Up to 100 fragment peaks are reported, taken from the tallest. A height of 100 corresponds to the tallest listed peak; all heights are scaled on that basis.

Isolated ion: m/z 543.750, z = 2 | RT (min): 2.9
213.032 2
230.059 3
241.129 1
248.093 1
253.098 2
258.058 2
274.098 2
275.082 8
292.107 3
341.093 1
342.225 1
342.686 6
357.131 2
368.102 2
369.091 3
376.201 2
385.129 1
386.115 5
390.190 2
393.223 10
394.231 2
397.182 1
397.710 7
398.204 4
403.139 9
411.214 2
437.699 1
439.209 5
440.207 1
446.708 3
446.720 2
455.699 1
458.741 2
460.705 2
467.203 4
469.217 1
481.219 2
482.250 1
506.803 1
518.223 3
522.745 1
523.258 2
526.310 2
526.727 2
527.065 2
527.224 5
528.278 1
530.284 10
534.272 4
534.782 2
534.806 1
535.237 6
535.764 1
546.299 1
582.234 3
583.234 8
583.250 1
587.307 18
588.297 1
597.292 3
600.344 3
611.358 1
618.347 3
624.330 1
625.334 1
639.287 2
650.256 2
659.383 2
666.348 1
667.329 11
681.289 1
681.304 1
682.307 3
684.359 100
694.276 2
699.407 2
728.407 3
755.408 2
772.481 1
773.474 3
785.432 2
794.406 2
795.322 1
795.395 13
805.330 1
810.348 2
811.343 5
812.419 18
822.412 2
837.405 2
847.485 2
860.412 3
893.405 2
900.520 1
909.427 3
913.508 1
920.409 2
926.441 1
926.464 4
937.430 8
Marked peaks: 258.058 -> b2-NH3, 275.082 -> b2, 342.686 -> y6^2+, 376.201 -> y3-NH3, 385.129 -> b3-H2O, 386.115 -> b3-NH3, 393.223 -> y3, 397.182 -> int NQPG, 398.204 -> y7-NH3^2+, 403.139 -> b3, 439.209 -> int PGHF, 530.284 -> y4, 535.237 -> p-NH3^2+, 587.307 -> y5, 667.329 -> y6-NH3, 684.359 -> y6, 694.276 -> b6, 795.395 -> y7-NH3, 812.419 -> y7, 909.427 -> y8-NH3, 926.464 -> y8
Candidate sequences:
1. C(+57.02)NQPGHFAR, 0.99
Chemical formula: C45H67N17O13S; Monoisotopic mass: 1085.4825 Da; Share of listed intensity explained: 58%; Bond coverage: 6 of 8; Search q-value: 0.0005

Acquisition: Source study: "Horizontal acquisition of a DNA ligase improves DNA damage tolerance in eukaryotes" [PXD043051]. Derived from Adineta vaga. Recorded for this sample: material: whole animal soluble protein extract. Proteins were proteolysed with trypsin. Instrument for these spectra: timsTOF Pro.